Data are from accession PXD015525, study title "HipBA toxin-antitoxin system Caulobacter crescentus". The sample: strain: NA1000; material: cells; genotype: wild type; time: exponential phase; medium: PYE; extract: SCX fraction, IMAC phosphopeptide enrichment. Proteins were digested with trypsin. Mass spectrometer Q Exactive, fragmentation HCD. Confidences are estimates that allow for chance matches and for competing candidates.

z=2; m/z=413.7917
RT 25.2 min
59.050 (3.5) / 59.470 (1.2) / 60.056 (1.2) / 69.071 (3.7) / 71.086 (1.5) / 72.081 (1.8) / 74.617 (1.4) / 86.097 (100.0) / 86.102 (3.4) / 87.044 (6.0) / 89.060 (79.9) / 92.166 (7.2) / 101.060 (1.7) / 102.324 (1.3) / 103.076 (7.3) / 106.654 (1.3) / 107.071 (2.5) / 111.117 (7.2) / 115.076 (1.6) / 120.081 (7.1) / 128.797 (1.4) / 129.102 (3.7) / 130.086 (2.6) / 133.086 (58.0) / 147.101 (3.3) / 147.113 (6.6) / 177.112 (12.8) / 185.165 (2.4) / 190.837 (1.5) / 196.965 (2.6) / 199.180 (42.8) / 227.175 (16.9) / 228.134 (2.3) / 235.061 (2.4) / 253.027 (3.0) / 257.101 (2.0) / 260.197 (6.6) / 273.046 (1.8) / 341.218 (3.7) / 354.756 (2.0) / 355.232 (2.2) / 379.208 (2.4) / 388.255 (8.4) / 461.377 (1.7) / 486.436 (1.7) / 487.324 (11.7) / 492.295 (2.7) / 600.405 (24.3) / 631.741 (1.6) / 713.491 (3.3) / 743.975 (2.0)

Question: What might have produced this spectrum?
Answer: LLIVGALK [99%]

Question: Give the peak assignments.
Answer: 147.113 [y(1)], 260.197 [y(2)], 388.255 [y(4)], 487.324 [y(5)], 600.405 [y(6)], 713.491 [y(7)], 227.175 [b(2)], 129.102 [y(1)-H2O], 130.086 [y(1)-NH3], 199.180 [a(2)], 228.134 [int VGA], 341.218 [int IVGA], 72.081 [imm. V], 86.097 [imm. L/I]

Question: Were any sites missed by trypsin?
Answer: None were missed.

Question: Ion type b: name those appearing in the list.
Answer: b2.

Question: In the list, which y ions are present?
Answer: y1, y2, y4, y5, y6 and y7.